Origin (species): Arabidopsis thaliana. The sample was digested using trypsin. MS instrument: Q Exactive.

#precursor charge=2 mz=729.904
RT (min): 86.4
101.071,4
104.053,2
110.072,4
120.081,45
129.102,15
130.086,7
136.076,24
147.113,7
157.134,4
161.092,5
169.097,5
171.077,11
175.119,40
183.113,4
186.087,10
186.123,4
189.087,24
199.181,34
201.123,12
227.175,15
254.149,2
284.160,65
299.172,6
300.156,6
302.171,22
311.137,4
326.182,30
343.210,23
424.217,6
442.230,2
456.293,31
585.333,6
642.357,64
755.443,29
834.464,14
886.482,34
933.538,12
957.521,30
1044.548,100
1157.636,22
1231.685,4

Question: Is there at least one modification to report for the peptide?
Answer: The answer is no.

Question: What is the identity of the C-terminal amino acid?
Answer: Arginine, R.

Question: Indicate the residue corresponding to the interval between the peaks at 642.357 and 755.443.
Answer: The spacing of 113.086 matches leucine or isoleucine (L/I), whose residue mass is 113.084.

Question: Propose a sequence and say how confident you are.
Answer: TSLISAMLGELPAR, firm, 99%

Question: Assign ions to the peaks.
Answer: {"104.053": "Imm-M", "161.092": "a2", "169.097": "internal PA", "171.077": "b2-H2O", "175.119": "y1", "183.113": "internal SL-H2O", "189.087": "b2", "199.181": "internal LI-CO", "201.123": "internal SL", "227.175": "internal LI", "284.160": "b3-H2O", "300.156": "internal LGE", "302.171": "b3", "326.182": "y3-NH3", "343.210": "y3", "456.293": "y4", "585.333": "y5", "642.357": "y6", "755.443": "y7", "886.482": "y8", "957.521": "y9", "1044.548": "y10", "1157.636": "y11"}